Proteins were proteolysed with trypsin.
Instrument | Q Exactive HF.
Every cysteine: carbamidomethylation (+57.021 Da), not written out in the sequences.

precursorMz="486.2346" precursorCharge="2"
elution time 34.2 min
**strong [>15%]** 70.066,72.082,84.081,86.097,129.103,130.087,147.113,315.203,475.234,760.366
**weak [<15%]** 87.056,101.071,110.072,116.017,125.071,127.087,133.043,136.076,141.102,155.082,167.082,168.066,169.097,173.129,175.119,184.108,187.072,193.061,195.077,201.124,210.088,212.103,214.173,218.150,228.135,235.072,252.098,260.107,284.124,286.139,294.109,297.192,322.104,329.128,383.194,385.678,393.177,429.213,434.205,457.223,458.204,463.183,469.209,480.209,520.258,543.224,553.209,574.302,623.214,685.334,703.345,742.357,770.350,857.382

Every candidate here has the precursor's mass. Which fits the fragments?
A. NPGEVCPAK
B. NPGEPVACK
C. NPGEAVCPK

The peptide is NPGEVCPAK (A).

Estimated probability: 99%
Assigned peaks:
70.066 imm. P
72.082 imm. V
84.081 imm. K-17
87.056 a1
127.087 int(PG-28)
129.103 y1-18
130.087 y1-17
133.043 imm. C(cam)
141.102 int(PA-28)
147.113 y1
155.082 int(PG)
169.097 int(PA)
184.108 a2
187.072 int(GE)
195.077 b2-17
201.124 y2-17
212.103 b2
218.150 y2
252.098 b3-17
260.107 int(VC)
284.124 int(PGE)
286.139 int(GEV)
297.192 y3-18
315.203 y3
329.128 int(CPA)
383.194 int(PGEV)
429.213 y8^2
457.223 y4-18
458.204 y4-17
475.234 y4
480.209 b5-17
543.224 int(PGEVC)
574.302 y5
685.334 y6-18
703.345 y6
742.357 y7-18
760.366 y7